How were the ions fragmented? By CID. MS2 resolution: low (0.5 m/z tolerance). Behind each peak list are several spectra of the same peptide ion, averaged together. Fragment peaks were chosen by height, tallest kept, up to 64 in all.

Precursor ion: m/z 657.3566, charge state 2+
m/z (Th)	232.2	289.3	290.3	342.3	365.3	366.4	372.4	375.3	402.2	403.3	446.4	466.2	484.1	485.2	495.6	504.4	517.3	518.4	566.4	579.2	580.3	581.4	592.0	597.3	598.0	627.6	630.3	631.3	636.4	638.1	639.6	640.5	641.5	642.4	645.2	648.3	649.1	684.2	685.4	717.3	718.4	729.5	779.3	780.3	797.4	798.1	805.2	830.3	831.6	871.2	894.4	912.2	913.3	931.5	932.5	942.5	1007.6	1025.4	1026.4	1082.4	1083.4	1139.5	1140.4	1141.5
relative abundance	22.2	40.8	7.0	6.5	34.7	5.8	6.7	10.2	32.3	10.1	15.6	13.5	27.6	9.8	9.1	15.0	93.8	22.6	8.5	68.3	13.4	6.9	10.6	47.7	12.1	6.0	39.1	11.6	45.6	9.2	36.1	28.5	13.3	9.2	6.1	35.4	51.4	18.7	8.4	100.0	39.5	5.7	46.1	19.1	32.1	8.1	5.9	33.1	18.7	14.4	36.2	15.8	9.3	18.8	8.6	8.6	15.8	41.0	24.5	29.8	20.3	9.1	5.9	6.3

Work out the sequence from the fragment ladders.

Charge 2+ and m/z 657.3566 put the neutral mass of the precursor at 1312.699 Da.

The y ions, taken from the C-terminus, build up from water plus a proton (19.018):
y2 232.2: +213.2 = a gap (could be G + R, or N + V, in either order)
y3 289.3: +57.1 = G
y4 402.2: +112.9 = L/I
y5 517.3: +115.1 = D
y6 630.3: +113.0 = L/I
y7 717.3: +87.0 = S
y8 830.3: +113.0 = L/I
y9 931.5: +101.2 = T
From the end of the y ladder to the whole peptide (MH+): 382.2 = residues not identified by this step

b ions read from the N-terminal end; the starting point is a proton (1.007):
b? 484.1: +483.1 = residues not identified by this step
b? 597.3: +113.2 = L/I
b? 684.2: +86.9 = S
b? 797.4: +113.2 = L/I
b? 1025.4: +228.0 = a gap (could be D + L/I, or E + V, or M + P, or N + N, in either order)
b? 1082.4: +57.0 = G
b? 1139.5: +57.1 = G
Delta mass, final b ion to full peptide (MH+ minus water): 156.2 = R

Result: <382.2>TLSLDLGGR, incomplete where a mass is shown. L is written for L/I.

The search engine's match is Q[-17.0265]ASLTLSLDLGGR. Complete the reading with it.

382.2 Da is Q[-17.0265]ASL, whose residues add up to 382.185.
Total: 1312.699 Da calculated, 1312.699 Da from the precursor.

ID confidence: almost certain
Annotated peaks:
- y7, 717.3
- y5, 517.3
- b6-H2O, 579.2
- b6, 597.3
- b8-H2O, 779.3
- b10, 1025.4
- y3, 289.3
- y7 13C, 718.4
- y6, 630.3
- b9-H2O, 894.4
- precursor-H2O++, 648.3
- y8, 830.3
- y4, 402.2
- b8, 797.4
- b11, 1082.4
- b5, 484.1
- b10 13C, 1026.4
- y5 13C, 518.4
- y2, 232.2
- b11 13C, 1083.4
- b8-H2O 13C, 780.3
- y9, 931.5
- b7, 684.2
- b10-H2O, 1007.6
- b5-H2O or y9++, 466.2
- y6 13C, 631.3
- y4 13C, 403.3
- b5 13C, 485.2
- b12, 1139.5
- y9 13C, 932.5
- y11++, 566.4
- b12 13C, 1140.4